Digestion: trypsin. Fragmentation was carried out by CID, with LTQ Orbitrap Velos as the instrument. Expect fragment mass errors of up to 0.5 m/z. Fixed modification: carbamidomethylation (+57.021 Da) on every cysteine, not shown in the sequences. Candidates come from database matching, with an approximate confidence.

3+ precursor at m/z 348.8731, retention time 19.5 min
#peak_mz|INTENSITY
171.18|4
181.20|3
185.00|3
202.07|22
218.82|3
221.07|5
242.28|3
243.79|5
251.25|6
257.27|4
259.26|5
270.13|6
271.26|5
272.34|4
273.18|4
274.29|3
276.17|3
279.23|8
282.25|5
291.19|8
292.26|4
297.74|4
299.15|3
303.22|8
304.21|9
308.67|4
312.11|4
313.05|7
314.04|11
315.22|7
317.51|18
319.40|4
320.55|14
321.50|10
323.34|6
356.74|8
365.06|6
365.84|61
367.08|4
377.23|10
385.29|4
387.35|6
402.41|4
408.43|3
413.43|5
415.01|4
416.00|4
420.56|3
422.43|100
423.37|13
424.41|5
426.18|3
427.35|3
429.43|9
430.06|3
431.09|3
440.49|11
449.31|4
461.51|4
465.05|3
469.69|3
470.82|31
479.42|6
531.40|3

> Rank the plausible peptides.
1) SNLPDNLK(+8.01)K(+8.01) (0.99)

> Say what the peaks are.
202.07 (b2+), 291.19 (y2+), 317.51 (y5++), 365.84 (y6++), 422.43 (y7++)

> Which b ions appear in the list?
b2.

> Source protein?
Cytoplasmic dynein 1 heavy chain 1 (DYNC1H1, Q14204), residues 2026 to 2034.

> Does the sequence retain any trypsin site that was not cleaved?
No, none.

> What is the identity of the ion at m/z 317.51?
m/z 317.51 is y5++: the last 5 residues (DNLKK), charge 2+.